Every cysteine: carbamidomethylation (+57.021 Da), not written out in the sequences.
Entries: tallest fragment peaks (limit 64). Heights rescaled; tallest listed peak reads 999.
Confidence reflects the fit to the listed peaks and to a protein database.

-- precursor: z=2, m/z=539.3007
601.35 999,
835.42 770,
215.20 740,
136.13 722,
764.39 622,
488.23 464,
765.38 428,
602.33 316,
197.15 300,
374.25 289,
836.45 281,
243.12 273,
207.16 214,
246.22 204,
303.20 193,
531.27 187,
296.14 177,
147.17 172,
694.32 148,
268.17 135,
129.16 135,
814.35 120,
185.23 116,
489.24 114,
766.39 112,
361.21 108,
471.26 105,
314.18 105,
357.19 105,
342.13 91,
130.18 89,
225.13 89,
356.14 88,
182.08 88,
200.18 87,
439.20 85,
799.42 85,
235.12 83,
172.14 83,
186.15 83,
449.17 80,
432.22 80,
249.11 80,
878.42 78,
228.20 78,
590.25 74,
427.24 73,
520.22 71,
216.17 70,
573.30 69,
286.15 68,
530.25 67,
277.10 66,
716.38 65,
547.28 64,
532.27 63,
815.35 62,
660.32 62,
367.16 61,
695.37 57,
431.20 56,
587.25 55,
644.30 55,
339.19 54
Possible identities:
#1 ELAYLNAGVK (confidence 0.99)
Modifications: none | Theoretical neutral mass: 1076.5866 Da | Precursor mass error: +0.2 ppm | Share of listed intensity explained: 66% | Bond coverage: 8 of 9 | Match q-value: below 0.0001 | Organism: Trichodesmium erythraeum | Measured neutral mass: 1076.587 Da | Residues the ladder does not order: E1-L2
Peak assignments:
  147.17 y1
  246.22 y2
  303.20 y3
  374.25 y4
  488.23 y5
  601.35 y6
  764.39 y7
  835.42 y8
  243.12 b2
  314.18 b3
  590.25 b5
  129.16 y1-H2O
  228.20 y2-H2O
  356.14 y4-H2O
  357.19 y4-NH3
  471.26 y5-NH3
  225.13 b2-H2O
  296.14 b3-H2O
  573.30 b5-NH3
  814.35 b8-H2O
  215.20 a2
  449.17 a4
  530.25 prec-H2O++
  136.13 imm Y
  489.24 y5 iso1
  602.33 y6 iso1
  836.45 y8 iso1

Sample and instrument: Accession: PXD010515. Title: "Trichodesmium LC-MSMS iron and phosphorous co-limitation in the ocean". The analysed material came from Trichodesmium erythraeum IMS101. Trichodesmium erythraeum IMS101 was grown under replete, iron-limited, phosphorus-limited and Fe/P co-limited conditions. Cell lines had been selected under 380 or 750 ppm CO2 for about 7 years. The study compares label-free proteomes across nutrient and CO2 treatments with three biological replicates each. Recorded for this sample: strain: IMS101. The digestion used trypsin. MS/MS acquired on Orbitrap Fusion. Fragment tolerance: 0.5 m/z.